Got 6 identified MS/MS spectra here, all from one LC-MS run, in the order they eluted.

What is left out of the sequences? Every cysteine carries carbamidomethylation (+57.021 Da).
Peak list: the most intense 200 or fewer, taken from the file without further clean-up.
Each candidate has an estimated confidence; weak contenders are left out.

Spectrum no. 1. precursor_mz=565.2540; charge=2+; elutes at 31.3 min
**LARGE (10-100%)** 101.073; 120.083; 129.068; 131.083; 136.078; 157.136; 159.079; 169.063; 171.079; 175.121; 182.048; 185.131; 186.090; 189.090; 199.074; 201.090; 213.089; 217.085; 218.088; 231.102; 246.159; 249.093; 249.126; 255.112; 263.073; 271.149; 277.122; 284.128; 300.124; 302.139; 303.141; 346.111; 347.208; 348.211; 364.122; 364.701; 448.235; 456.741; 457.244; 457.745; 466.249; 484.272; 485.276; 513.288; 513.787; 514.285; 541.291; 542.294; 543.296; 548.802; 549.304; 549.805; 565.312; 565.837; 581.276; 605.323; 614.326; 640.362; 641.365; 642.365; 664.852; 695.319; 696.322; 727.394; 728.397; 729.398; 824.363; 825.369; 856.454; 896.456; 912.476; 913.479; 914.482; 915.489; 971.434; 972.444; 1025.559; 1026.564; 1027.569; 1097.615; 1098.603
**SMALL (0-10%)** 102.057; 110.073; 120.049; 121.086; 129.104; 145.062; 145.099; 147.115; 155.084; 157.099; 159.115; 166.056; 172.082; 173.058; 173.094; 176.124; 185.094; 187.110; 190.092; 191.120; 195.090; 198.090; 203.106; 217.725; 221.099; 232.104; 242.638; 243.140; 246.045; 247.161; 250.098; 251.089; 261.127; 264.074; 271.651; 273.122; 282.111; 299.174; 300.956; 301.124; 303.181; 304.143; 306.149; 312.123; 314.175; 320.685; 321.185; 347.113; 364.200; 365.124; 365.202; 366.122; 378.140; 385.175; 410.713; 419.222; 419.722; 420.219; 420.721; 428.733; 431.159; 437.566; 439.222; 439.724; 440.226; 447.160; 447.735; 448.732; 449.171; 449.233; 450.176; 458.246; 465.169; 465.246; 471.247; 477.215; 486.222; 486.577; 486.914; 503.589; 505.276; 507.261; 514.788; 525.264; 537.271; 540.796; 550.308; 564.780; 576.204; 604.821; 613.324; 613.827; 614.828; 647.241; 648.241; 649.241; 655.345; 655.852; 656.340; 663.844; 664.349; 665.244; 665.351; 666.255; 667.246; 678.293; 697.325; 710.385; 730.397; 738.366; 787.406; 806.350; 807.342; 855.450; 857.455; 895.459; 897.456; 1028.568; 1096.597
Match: SAFENDYQR (0.90)
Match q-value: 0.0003
Matched peaks: 175.121: y1 | 303.181: y2 | 466.249: y3 | 581.276: y4 | 695.319: y5 | 824.363: y6 | 971.434: y7 | 486.222: y7++ | 159.079: b2 | 306.149: b3 | 448.235: y3-H2O | 678.293: y5-NH3 | 806.350: y6-H2O | 807.342: y6-NH3 | 477.215: y7-H2O++ | 647.241: b6-NH3 | 131.083: a2 | 101.073: Imm-Q | 102.057: Imm-E | 120.083: Imm-F | 136.078: Imm-Y | 121.086: Imm-F iso1 | 176.124: y1 iso1 | 648.241: b6-NH3 iso1 | 696.322: y5 iso1 | 697.325: y5 iso2 | 825.369: y6 iso1 | 972.444: y7 iso1
Likely interfering peptide: TDM(ox)TEAIGQSVGHTAR [z=3] - 217.085: b2 | 246.159: y2 | 347.208: y3 | 364.122: b3 | 465.169: b4 | 484.272: y4 | 541.291: y5 | 640.362: y6 | 727.394: y7 | 855.450: y8 | 912.476: y9 | 1025.559: y10 | 1096.597: y11

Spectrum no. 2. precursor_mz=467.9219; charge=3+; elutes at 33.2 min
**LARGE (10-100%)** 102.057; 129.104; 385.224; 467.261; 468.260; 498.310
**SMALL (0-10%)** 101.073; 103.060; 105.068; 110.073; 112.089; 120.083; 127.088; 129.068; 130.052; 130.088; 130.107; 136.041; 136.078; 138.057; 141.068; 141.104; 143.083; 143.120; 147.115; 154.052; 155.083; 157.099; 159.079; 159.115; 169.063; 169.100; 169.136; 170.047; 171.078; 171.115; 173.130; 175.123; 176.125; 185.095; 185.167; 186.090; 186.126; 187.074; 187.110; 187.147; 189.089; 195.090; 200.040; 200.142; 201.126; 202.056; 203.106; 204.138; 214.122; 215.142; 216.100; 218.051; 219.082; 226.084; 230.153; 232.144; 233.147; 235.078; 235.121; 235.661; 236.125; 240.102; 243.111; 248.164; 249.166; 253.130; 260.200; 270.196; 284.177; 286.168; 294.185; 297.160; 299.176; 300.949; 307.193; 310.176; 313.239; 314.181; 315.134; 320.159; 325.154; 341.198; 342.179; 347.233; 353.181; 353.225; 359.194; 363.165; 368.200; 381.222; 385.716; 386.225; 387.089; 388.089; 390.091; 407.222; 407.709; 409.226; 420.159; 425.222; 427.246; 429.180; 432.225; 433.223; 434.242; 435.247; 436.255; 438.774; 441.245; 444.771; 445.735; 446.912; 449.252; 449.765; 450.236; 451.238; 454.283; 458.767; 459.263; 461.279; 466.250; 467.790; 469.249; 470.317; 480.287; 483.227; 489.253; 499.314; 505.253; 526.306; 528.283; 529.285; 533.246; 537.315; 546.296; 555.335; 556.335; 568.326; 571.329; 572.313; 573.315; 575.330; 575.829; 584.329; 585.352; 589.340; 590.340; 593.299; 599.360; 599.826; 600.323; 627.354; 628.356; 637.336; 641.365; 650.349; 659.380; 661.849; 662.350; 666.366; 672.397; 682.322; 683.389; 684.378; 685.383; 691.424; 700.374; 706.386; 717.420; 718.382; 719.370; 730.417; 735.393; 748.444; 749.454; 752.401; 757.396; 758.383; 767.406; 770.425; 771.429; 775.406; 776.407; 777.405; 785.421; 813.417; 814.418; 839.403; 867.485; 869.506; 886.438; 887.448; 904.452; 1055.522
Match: RIDIEGEQNVTK (0.99)
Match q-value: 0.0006
Protein's organism: Carnobacterium maltaromaticum
Matched peaks: 147.115: y1 | 248.164: y2 | 347.233: y3 | 461.279: y4 | 589.340: y5 | 718.382: y6 | 775.406: y7 | 904.452: y8 | 270.196: b2 | 385.224: b3 | 498.310: b4 | 627.354: b5 | 314.181: b5++ | 684.378: b6 | 813.417: b7 | 1055.522: b9 | 129.104: y1-H2O | 130.088: y1-NH3 | 230.153: y2-H2O | 571.329: y5-H2O | 572.313: y5-NH3 | 286.168: y5-H2O++ | 700.374: y6-H2O | 757.396: y7-H2O | 758.383: y7-NH3 | 886.438: y8-H2O | 127.088: b2-NH3++ | 368.200: b3-NH3 | 666.366: b6-H2O | 470.317: a4 | 599.360: a5 | 785.421: a7 | 159.079: int EG-CO | 169.063: int EG-H2O | 173.130: int VT-CO | 186.126: int NV-CO | 187.074: int EG | 201.126: int VT | 214.122: int NV | 243.111: int QN | 315.134: int GEQ | 342.179: int QNV | 429.180: int GEQN | 101.073: Imm-Q | 102.057: Imm-E | 112.089: Imm-R-NH3 | 103.060: Imm-E iso1 | 130.107: y1-H2O iso1 | 249.166: y2 iso1 | 386.225: b3 iso1 | 499.314: b4 iso1 | 573.315: y5-NH3 iso1 | 590.340: y5 iso1 | 628.356: b5 iso1 | 685.383: b6 iso1 | 776.407: y7 iso1 | 777.405: y7 iso2 | 814.418: b7 iso1 | 887.448: y8-H2O iso1
Likely interfering peptide: SM(ox)QGIVSQTIGHK [z=3] - 235.078: b2 | 284.177: y2 | 341.198: y3 | 420.159: b4 | 454.283: y4 | 533.246: b5 | 555.335: y5 | 683.389: y6 | 770.425: y7

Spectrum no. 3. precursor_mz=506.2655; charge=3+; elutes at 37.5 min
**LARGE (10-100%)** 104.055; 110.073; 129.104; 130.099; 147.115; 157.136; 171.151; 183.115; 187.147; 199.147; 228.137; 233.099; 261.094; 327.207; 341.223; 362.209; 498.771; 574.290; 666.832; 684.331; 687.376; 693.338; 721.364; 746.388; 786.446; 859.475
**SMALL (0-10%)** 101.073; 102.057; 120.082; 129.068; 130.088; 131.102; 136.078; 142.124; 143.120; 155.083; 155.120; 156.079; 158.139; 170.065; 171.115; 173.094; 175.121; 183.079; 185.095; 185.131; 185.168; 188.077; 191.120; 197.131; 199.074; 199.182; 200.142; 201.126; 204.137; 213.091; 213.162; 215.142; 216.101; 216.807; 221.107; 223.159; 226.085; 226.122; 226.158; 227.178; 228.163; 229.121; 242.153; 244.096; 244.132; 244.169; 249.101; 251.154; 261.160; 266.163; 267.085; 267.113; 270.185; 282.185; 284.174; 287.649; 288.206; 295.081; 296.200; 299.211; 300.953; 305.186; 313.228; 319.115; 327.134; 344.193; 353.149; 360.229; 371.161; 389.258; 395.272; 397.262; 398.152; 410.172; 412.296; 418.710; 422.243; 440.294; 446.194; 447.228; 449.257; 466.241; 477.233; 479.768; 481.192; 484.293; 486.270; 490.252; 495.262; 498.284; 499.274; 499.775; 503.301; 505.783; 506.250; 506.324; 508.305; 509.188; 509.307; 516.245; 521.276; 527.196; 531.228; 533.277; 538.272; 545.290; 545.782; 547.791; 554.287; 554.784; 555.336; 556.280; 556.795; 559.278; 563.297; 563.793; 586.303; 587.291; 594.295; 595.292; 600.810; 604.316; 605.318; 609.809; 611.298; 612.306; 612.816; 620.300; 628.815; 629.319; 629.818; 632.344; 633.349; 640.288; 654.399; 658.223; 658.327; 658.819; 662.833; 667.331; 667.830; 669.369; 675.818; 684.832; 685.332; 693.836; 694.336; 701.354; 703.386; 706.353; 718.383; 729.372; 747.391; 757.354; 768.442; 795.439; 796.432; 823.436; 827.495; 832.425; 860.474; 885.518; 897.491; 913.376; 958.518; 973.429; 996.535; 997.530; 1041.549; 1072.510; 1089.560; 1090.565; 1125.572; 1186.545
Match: AINEMMDRPVVNK (0.90)
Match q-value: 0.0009
Protein's organism: Carnobacterium maltaromaticum
Matched peaks: 147.115: y1 | 261.160: y2 | 360.229: y3 | 827.495: y7 | 958.518: y8 | 479.768: y8++ | 1089.560: y9 | 545.290: y9++ | 609.809: y10++ | 666.832: y11++ | 185.131: b2 | 628.815: b11++ | 129.104: y1-H2O | 130.088: y1-NH3 | 244.132: y2-NH3 | 600.810: y10-H2O++ | 658.327: y11-NH3++ | 620.300: b11-NH3++ | 157.136: a2 | 102.057: Imm-E | 104.055: Imm-M | 158.139: a2 iso1 | 629.319: b11++ iso1 | 629.818: b11++ iso2 | 667.331: y11++ iso1 | 667.830: y11++ iso2 | 1090.565: y9 iso1

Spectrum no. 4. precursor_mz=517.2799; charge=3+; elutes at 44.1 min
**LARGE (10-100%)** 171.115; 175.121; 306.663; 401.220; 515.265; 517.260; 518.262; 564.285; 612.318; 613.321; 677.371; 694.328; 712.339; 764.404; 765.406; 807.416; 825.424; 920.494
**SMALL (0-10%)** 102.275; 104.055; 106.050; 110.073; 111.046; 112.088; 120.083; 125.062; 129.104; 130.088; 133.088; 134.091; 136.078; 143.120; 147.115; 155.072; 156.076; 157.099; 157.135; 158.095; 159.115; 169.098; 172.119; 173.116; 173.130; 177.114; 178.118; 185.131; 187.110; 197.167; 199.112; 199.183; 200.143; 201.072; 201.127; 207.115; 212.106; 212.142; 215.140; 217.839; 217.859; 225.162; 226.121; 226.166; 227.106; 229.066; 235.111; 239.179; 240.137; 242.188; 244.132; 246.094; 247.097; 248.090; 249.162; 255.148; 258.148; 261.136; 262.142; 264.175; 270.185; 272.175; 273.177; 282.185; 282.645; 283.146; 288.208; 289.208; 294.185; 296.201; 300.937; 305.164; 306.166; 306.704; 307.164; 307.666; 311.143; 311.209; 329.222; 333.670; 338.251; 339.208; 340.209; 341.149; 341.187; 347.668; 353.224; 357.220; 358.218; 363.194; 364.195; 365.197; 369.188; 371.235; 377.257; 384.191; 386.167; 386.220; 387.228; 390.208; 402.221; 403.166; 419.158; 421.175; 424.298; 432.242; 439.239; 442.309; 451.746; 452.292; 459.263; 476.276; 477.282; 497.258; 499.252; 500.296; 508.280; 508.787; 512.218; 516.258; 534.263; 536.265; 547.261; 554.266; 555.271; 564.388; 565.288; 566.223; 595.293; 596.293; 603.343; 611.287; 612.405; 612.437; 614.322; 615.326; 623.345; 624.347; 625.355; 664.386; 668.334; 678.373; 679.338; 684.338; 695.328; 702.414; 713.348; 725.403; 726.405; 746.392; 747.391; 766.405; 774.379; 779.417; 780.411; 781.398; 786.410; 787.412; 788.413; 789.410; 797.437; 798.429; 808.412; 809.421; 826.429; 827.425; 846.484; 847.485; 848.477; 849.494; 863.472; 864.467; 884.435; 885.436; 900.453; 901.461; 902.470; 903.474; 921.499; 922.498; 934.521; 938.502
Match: KYFDGTIIPENPR (0.99)
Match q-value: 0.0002
Protein's organism: Carnobacterium maltaromaticum
Matched peaks: 175.121: y1 | 272.175: y2 | 386.220: y3 | 515.265: y4 | 612.318: y5 | 306.663: y5++ | 725.403: y6 | 439.239: b3 | 554.266: b4 | 611.287: b5 | 712.339: b6 | 825.424: b7 | 938.502: b8 | 158.095: y1-NH3 | 255.148: y2-NH3 | 497.258: y4-H2O | 595.293: y5-NH3 | 694.328: b6-H2O | 347.668: b6-H2O++ | 807.416: b7-H2O | 920.494: b8-H2O | 264.175: a2 | 199.112: int PE-CO | 212.106: int NP | 215.140: int TI | 227.106: int PE | 283.146: int YF-CO | 311.143: int YF | 341.149: int PEN | 421.175: int FDGT | 112.088: Imm-R-NH3 | 120.083: Imm-F | 136.078: Imm-Y | 273.177: y2 iso1 | 307.164: y5++ iso1 | 307.666: y5++ iso2 | 555.271: b4 iso1 | 596.293: y5-NH3 iso1 | 613.321: y5 iso1 | 614.322: y5 iso2 | 615.326: y5 iso3 | 695.328: b6-H2O iso1 | 713.348: b6 iso1 | 726.405: y6 iso1 | 808.412: b7-H2O iso1 | 809.421: b7-H2O iso2 | 826.429: b7 iso1 | 827.425: b7 iso2 | 921.499: b8-H2O iso1 | 922.498: b8-H2O iso2
Likely interfering peptide: MNYFITDK [z=2] - 147.115: y1 | 246.094: b2 | 262.142: y2 | 363.194: y3 | 476.276: y4 | 623.345: y5 | 786.410: y6 | 900.453: y7

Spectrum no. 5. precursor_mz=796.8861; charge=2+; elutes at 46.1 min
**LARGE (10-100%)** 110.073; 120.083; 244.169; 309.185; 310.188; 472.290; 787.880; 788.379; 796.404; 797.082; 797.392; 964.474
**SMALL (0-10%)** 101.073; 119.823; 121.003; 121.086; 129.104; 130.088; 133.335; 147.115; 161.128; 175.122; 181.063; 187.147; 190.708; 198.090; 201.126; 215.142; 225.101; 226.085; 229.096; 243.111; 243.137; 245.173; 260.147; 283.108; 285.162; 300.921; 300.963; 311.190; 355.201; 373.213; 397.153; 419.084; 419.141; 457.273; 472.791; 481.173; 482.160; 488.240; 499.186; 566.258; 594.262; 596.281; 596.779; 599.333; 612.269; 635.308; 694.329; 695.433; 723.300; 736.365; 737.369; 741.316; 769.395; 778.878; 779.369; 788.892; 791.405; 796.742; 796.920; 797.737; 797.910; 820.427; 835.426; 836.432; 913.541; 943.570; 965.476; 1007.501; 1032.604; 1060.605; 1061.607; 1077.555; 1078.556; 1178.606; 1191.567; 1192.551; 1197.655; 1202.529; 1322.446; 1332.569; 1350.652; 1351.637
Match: QNGDTLEVTFDEPK (0.99)
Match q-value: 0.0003
Protein's organism: Carnobacterium maltaromaticum
Matched peaks: 147.115: y1 | 244.169: y2 | 373.213: y3 | 488.240: y4 | 635.308: y5 | 736.365: y6 | 835.426: y7 | 964.474: y8 | 1077.555: y9 | 1178.606: y10 | 1350.652: y12 | 243.111: b2 | 129.104: y1-H2O | 130.088: y1-NH3 | 355.201: y3-H2O | 225.101: b2-H2O | 226.085: b2-NH3 | 283.108: b3-NH3 | 397.153: b4-H2O | 499.186: b5-NH3 | 612.269: b6-NH3 | 741.316: b7-NH3 | 1202.529: b11-H2O | 1332.569: b12-NH3 | 101.073: a1 | 787.880: precursor-H2O++ | 120.083: Imm-F | 121.086: Imm-F iso1 | 245.173: y2 iso1 | 737.369: y6 iso1 | 788.379: precursor-H2O++ iso1 | 836.432: y7 iso1 | 965.476: y8 iso1 | 1078.556: y9 iso1

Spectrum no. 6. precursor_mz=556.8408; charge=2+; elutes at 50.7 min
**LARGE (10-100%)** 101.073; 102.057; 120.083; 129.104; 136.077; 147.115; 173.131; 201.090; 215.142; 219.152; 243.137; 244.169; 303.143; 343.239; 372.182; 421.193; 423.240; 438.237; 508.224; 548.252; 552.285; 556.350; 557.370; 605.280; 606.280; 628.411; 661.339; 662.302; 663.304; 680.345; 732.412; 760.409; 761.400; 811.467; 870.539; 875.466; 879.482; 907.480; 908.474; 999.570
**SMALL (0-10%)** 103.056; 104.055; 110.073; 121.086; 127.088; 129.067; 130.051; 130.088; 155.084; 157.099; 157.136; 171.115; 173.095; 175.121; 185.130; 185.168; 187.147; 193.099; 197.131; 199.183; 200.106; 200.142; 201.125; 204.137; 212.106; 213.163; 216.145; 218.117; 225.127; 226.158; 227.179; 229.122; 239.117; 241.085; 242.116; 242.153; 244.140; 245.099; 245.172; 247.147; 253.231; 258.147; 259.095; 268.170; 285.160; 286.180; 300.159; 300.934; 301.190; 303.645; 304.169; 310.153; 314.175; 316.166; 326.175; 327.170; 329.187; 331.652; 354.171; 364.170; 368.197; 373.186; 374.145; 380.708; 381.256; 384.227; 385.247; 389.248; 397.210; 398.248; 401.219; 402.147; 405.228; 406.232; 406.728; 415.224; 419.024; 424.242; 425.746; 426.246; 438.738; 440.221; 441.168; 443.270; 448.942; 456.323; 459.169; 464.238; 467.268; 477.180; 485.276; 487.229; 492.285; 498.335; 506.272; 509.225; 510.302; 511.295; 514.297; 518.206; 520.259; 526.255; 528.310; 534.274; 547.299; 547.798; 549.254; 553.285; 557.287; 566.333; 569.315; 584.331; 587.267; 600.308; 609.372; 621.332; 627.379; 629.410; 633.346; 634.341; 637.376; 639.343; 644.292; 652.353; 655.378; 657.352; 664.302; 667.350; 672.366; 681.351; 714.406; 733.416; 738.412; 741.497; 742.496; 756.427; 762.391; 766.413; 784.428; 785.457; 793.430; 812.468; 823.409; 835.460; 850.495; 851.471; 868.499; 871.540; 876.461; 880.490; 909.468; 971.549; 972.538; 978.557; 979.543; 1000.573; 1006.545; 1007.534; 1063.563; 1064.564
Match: IEELATLVPK (0.99)
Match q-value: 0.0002
Protein's organism: Carnobacterium maltaromaticum
Matched peaks: 147.115: y1 | 244.169: y2 | 343.239: y3 | 456.323: y4 | 628.411: y6 | 741.497: y7 | 870.539: y8 | 243.137: b2 | 372.182: b3 | 657.352: b6 | 129.104: y1-H2O | 130.088: y1-NH3 | 226.158: y2-H2O | 225.127: b2-H2O | 354.171: b3-H2O | 639.343: b6-H2O | 215.142: a2 | 268.170: int LAT-H2O | 286.180: int LAT | 314.175: int ELA | 385.247: int ATLV | 415.224: int ELAT | 102.057: Imm-E | 216.145: a2 iso1 | 244.140: b2 iso1 | 245.172: y2 iso1 | 373.186: b3 iso1 | 629.410: y6 iso1 | 742.496: y7 iso1 | 871.540: y8 iso1
Likely interfering peptide: DREFIVFVGPSGCGK [z=3] - 204.137: y2 | 364.170: y3 | 421.193: y4 | 508.224: y5 | 548.252: b4 | 605.280: y6 | 661.339: b5 | 662.302: y7 | 760.409: b6 | 907.480: b7 | 1006.545: b8

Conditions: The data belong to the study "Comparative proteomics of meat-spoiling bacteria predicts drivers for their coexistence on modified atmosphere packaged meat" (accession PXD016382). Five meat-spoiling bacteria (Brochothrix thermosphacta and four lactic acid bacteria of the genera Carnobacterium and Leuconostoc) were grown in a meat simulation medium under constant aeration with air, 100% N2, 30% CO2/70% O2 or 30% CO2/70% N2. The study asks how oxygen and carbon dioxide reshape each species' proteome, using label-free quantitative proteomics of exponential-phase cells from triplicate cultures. Sample conditions: material: bacterial cells; medium: meat simulation medium; time: exponential growth phase. The proteins had been digested by trypsin. Instrument used: Q Exactive HF-X. Fragmentation used: HCD.